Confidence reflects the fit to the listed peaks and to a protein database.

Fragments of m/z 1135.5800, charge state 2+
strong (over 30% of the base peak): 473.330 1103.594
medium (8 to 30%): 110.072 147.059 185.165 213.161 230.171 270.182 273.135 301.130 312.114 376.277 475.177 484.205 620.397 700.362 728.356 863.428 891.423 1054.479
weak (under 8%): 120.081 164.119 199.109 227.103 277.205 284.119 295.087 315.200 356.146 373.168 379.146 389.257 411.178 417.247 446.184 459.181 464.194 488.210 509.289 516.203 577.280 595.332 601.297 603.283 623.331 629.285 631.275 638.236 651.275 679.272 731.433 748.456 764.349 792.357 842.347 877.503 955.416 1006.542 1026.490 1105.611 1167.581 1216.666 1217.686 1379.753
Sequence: VLGFC(pam)HYYLPEEQFPK(tmt)
ID confidence: very high, 99%
Also possible: none in contention
Modified residues: propionamide on C5 and a TMT 6/10/11-plex tag on K16
Precursor mass error: +0.4 ppm
Backbone bonds with an ion: 13 of 15
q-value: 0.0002
Protein match: Sodium/potassium-transporting ATPase subunit alpha-3 (Atp1a3, Q6PIC6)
Order taken from the database: V1-L2, C5-H6
Ions assigned: y1 (376.277) | y2 (473.330) | y3 (620.397) | y4 (748.456) | y5 (877.503) | y6 (1006.542) | y7 (1103.594) | y8 (1216.666) | y9 (1379.753) | b2 (213.161) | b3 (270.182) | b4 (417.247) | b6 (728.356) | b7 (891.423) | b8 (1054.479) | b9 (1167.581) | y4-NH3 (731.433) | a2 (185.165) | a4 (389.257) | a6 (700.362) | a7 (863.428) | a8 (1026.490) | PE-CO internal (199.109) | PE internal (227.103) | HY-CO internal (273.135) | C(pam)H-CO internal (284.119) | HY internal (301.130) | C(pam)H internal (312.114) | PEE internal (356.146) | GFC(pam) internal (379.146) | FC(pam)H internal (459.181) | HYY internal (464.194) | C(pam)HY internal (475.177) | PEEQ internal (484.205) | GFC(pam)H internal (516.203) | HYYL internal (577.280) | PEEQF internal (631.275) | C(pam)HYY internal (638.236) | imm H (110.072) | imm F (120.081) | tag ion (230.171)

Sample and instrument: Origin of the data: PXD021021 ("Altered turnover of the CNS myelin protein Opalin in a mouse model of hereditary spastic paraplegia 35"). The sample comes from Mus musculus. The protease used was trypsin. Mass spectrometer used: LTQ Orbitrap Velos. Fragments with a clear isotope pattern were recalculated as singly charged ions.